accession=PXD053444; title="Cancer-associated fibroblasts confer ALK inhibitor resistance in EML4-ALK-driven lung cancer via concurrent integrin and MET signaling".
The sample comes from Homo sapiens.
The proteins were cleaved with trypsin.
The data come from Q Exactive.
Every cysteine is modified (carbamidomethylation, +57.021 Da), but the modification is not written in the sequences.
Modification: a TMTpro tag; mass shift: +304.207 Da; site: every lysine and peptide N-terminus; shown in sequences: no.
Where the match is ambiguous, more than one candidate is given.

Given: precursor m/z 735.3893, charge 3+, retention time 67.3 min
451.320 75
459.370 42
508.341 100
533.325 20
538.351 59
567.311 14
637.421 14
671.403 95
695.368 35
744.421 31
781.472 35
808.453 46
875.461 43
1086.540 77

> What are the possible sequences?
FDQIYDVGYQYGK, probability 99%

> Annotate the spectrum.
451.320 -> y1, 508.341 -> y2, 567.311 -> b2, 671.403 -> y3, 695.368 -> b3, 808.453 -> b4, 1086.540 -> b6
Probably co-isolated: DIPNMFMDSAGSVSK (3+, m/z 736.38): 533.325 -> b2, 538.351 -> y2, 637.421 -> y3, 744.421 -> b4, 781.472 -> y5, 875.461 -> b5